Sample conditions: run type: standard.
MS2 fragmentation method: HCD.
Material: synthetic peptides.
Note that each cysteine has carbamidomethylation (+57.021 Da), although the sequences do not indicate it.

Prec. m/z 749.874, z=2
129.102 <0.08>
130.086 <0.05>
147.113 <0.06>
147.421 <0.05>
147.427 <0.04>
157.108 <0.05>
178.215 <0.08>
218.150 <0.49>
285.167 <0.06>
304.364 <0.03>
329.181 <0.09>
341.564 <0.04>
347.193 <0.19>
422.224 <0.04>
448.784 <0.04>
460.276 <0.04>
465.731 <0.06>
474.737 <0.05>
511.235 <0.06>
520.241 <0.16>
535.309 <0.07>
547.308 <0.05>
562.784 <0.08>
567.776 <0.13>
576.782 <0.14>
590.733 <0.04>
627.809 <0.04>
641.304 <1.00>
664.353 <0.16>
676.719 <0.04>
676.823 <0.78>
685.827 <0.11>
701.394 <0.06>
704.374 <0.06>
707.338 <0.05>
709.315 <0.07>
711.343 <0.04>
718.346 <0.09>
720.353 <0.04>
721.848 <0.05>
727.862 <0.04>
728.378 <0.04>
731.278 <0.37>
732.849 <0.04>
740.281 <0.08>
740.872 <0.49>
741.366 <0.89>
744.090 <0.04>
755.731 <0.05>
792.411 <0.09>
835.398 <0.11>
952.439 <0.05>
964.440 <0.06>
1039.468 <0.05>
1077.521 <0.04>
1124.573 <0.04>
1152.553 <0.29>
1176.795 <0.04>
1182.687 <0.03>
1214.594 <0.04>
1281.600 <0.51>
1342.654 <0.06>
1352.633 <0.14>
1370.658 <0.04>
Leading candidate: RQHLEQCSIEAK (99%)
Modifications: only the fixed ones
Formula: C61H103N21O21S
Theoretical neutral mass: 1497.7358 Da
Bond coverage: 10 of 11
Measured neutral mass: 1497.733 Da
Order not shown by the fragments: R1-Q2
Ions assigned: 147.113 is y1 +K, 218.150 is y2 +A, 347.193 is y3 +E, 460.276 is y4 +I, 547.308 is y5 +S, 707.338 is y6 +C, 835.398 is y7 +Q, 964.440 is y8 +E, 1077.521 is y9 +L, 285.167 is b2 +RQ, 422.224 is b3 +H, 535.309 is b4 +L, 664.353 is b5 +E, 792.411 is b6 +Q, 952.439 is b7 +C, 1039.468 is b8 +S, 520.241 is b8²⁺, 1152.553 is b9 +I, 576.782 is b9²⁺, 1281.600 is b10 +E, 641.304 is b10²⁺, 1352.633 is b11 +A, 676.823 is b11²⁺, 129.102 is y1-H2O, 130.086 is y1-NH3, 329.181 is y3-H2O, 511.235 is b8-H2O²⁺, 567.776 is b9-H2O²⁺, 740.872 is p-H2O²⁺, 741.366 is p-NH3²⁺